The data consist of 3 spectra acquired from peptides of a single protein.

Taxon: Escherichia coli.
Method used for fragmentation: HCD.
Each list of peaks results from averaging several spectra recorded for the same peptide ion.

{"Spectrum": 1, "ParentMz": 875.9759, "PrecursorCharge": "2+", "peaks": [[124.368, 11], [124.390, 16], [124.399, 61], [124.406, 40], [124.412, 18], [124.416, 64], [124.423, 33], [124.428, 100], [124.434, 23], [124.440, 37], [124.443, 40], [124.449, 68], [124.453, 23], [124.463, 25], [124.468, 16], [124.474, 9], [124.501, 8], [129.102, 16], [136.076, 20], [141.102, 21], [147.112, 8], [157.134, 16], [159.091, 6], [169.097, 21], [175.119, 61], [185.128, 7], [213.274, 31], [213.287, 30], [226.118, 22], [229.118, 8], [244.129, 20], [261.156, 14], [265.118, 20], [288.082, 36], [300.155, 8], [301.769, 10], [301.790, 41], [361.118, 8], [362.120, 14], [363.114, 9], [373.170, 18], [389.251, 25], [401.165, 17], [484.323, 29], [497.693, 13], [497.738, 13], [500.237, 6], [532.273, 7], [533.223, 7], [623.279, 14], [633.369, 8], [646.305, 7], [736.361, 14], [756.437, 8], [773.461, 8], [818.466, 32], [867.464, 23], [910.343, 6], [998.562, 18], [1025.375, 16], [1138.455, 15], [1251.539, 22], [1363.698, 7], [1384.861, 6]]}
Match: DALGEHILERVETIR
Reliability: 0.99
Assigned peaks:
y1: 175.119
y14(2+): 818.466
y3: 389.251
precursor-17(2+): 867.464
y8-17: 998.562
b7: 736.361
b6: 623.279
y10(2+): 633.369
y6-17: 756.437
y6: 773.461
b3: 300.155

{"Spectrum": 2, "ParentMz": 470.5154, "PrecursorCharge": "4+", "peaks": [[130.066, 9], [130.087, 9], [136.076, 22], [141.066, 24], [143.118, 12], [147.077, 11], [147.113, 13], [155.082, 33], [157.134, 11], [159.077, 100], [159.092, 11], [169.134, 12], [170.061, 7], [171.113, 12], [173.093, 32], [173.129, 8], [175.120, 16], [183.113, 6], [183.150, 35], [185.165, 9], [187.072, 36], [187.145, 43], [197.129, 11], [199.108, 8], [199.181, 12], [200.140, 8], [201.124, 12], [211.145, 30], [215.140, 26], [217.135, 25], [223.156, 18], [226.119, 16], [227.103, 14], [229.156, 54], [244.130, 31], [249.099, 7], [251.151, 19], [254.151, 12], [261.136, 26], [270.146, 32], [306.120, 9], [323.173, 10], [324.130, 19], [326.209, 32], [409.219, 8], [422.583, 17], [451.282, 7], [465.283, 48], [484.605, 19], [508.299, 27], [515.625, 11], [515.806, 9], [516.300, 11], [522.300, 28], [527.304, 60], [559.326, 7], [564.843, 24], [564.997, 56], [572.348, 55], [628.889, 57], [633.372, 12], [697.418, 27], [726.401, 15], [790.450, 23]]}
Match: DALGEHILERVETIRK
Reliability: 0.99
Assigned peaks:
a2: 159.077
y13(3+): 527.304
y10(2+): 628.889
y14(3+): 564.997
y9(2+): 572.348
y11(3+): 465.283
b2: 187.072
y11(2+): 697.418
y12(3+): 508.299
y13(2+): 790.450
GEH internal: 324.130
y1: 147.113
y8(2+) M+1: 516.300
y8(2+): 515.806
GEH-18 internal: 306.120
y1-17: 130.087
y3-17(2+): 200.140
y7(2+): 451.282

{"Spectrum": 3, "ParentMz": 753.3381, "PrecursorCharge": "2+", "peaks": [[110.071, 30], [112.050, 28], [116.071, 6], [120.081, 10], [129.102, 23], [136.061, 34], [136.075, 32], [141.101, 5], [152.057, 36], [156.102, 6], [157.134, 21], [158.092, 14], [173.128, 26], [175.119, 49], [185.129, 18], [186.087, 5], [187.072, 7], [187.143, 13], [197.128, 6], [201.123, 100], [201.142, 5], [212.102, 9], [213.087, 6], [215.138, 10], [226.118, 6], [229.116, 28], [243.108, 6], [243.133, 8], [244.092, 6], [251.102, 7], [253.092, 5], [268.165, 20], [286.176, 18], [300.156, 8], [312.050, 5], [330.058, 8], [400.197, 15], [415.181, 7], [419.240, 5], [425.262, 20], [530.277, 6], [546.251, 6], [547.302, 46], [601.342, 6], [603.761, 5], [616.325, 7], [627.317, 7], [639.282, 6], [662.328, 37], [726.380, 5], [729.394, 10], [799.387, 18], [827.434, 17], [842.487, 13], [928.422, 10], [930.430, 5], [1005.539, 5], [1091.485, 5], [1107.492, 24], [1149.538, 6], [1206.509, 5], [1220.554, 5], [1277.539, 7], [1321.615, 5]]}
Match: DIADYEHN[+0.9840]QLMR
Reliability: 0.99
Assigned peaks:
a2: 201.123
y1: 175.119
y4: 547.302
y5: 662.328
Y immonium: 136.075
H immonium: 110.071
b2: 229.116
IA-28 internal: 157.134
y6: 799.387
IA internal: 185.129
y6(2+): 400.197
y1-17: 158.092
y7: 928.422
b3: 300.156
AD internal: 187.072
b4: 415.181
y10: 1277.539
y8(2+): 546.251
N[+0.9840]Q internal: 244.092
y10(2+): 639.282
y4-17: 530.277
y3: 419.240
y9(2+): 603.761
y8: 1091.485
y9: 1206.509
HN[+0.9840] internal: 253.092

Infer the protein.
Phosphoenolpyruvate carboxylase (ppc, P00864).

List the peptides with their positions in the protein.
DALGEHILERVETIR (25-39), DALGEHILERVETIRK (25-40), DIADYEHNQLMR (165-176).

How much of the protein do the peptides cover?
The peptides cover 28 of the 883 residues, i.e. 3%.